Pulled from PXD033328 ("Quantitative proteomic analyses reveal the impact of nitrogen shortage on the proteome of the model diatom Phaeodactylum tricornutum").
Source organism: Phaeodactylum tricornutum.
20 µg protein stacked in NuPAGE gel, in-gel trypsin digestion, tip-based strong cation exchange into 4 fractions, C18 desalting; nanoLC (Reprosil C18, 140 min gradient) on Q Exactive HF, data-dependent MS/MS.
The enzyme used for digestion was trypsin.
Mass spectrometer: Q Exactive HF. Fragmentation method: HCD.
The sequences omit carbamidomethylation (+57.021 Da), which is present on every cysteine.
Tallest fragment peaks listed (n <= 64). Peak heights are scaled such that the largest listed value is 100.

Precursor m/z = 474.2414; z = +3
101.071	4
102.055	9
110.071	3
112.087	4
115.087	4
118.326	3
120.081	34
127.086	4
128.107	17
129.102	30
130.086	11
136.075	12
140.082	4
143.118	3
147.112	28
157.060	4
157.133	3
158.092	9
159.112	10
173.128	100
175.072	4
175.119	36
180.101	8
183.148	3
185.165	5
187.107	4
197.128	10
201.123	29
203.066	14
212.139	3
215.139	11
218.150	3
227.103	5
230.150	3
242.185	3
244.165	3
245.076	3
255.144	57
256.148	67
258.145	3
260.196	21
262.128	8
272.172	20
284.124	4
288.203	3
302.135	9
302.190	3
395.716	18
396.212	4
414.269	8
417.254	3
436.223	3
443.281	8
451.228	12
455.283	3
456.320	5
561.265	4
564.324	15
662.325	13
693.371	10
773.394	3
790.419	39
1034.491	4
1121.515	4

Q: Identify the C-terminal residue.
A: Lysine, i.e. K.

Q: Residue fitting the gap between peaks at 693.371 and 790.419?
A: Observed difference: 97.048. Matching residue: proline (P). Residue mass: 97.053.

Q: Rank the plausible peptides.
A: SLVSDEPEFNRK
Certainty: 99%

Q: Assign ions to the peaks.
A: y1 +K 147.112 | y3 +NR 417.254 | y4 +F 564.324 | y5 +E 693.371 | y6 +P 790.419 | y6++ 395.716 | y8 +DE 1034.491 | y9 +S 1121.515 | y9++ 561.265 | b2 +SL 201.123 | y1-H2O 129.102 | y1-NH3 130.086 | y6-NH3 773.394 | y7-H2O++ 451.228 | a2 173.128 | int. VSD-H2O 284.124 | int. VSD 302.135 | imm(E) 102.055 | imm(R-NH3) 112.087 | imm(F) 120.081

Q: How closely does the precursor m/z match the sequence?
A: Calc. m/z 474.2404, error +2.1 ppm.